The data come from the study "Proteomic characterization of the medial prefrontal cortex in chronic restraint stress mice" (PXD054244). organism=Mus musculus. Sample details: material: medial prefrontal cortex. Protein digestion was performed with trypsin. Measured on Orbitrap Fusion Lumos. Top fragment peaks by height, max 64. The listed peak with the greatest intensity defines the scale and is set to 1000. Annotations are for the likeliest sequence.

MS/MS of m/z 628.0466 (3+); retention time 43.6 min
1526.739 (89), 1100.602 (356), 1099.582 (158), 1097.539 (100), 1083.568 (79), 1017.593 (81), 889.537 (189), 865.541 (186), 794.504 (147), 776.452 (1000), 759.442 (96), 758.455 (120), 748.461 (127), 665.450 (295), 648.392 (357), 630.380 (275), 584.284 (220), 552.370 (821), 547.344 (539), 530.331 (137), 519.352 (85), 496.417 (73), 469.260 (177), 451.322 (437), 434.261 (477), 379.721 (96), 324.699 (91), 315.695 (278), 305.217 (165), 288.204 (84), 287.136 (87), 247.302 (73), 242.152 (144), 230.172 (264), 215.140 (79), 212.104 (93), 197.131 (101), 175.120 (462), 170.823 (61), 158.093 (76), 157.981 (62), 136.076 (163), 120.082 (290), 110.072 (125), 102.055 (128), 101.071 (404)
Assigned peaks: 451.322 [y1], 552.370 [y2], 665.450 [y3], 794.504 [y4], 865.541 [y5], 434.261 [b1], 547.344 [b2], 648.392 [b3], 776.452 [b4], 889.537 [b5], 1017.593 [b6], 630.380 [b3-H2O], 519.352 [a2], 748.461 [a4], 197.131 [IT-H2O internal], 215.140 [IT internal], 242.152 [QL internal], 101.071 [imm Q], 102.055 [imm E], 305.217 [intact tag]
Suggested sequence: (tmtpro)-EITQLQAEITK(tmtpro) - very strong
Intensity explained: 61%
Cleavages seen: 10 of 10
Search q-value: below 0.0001
Precursor neutral mass: 1881.118 Da